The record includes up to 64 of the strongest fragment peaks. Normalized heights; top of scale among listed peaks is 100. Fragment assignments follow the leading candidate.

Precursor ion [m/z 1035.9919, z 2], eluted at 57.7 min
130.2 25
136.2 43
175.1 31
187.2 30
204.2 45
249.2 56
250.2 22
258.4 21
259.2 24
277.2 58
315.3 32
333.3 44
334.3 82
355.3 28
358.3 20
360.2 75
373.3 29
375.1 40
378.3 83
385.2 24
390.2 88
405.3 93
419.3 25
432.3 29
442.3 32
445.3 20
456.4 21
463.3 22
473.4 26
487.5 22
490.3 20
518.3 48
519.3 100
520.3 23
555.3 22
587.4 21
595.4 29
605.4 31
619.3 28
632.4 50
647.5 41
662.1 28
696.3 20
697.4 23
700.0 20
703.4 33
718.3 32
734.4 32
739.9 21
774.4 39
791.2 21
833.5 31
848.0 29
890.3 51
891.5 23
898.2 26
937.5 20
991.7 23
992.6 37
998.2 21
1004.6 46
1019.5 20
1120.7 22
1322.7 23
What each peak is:
* 204.2 = y2
* 333.3 = y3
* 432.3 = y4
* 595.4 = y5
* 696.3 = y6
* 833.5 = y7
* 991.7 = y9
* 1120.7 = y10
* 791.2 = y14^2+
* 898.2 = y16^2+
* 277.2 = b2
* 378.3 = b3
* 130.2 = y1-NH3
* 187.2 = y2-NH3
* 487.5 = y9-H2O^2+
* 259.2 = b2-H2O
* 360.2 = b3-H2O
* 473.4 = b4-H2O
* 249.2 = a2
* 463.3 = a4
* 136.2 = immonium Y
Suggested sequence: LYTLC(cam)VNSETGHTYVEGK (prob. 0.99)
Elemental formula: C90H139N23O31S
Calculated mass: 2069.9728 Da
Error: -1.7 ppm
Matched intensity: 34%
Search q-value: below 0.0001
Source protein: Nucleotide pyrophosphohydrolase (SPN3US_0235, G5DEX8)
Protein positions: 45-62
Organism: Salmonella phage
Residues the ladder does not order: L1-Y2, C5-S8, T10-G11, G17-K18

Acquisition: Biological source: Salmonella phage SPN3US. Experimental condition: material: cells; medium: M9CA medium with glucose. Digestion was done with trypsin. Recorded on Orbitrap Fusion Lumos. The fragment scans are low resolution (about ±0.5 m/z).